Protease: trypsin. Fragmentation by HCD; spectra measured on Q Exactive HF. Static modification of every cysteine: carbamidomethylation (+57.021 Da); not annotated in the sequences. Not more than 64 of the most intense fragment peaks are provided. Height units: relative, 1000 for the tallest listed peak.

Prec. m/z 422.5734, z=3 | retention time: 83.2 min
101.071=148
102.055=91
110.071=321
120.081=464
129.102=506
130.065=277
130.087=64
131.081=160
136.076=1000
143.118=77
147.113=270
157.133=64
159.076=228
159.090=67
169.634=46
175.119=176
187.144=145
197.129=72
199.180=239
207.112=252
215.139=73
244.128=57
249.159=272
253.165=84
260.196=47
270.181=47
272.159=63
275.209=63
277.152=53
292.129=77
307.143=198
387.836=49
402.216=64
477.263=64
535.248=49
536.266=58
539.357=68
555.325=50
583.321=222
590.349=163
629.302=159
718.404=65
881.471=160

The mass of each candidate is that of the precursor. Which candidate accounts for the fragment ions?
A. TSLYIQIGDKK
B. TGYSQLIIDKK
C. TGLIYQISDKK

Choice C (TGLIYQISDKK).

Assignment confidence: 99%
Fragment ions:
* 101.071 = immonium Q
* 129.102 = y(1)-H2O
* 130.087 = y(1)-NH3
* 131.081 = a(2)
* 136.076 = immonium Y
* 147.113 = y(1)
* 159.076 = b(2)
* 272.159 = b(3)
* 275.209 = y(2)
* 477.263 = y(4)
* 590.349 = y(5)
* 718.404 = y(6)
* 881.471 = y(7)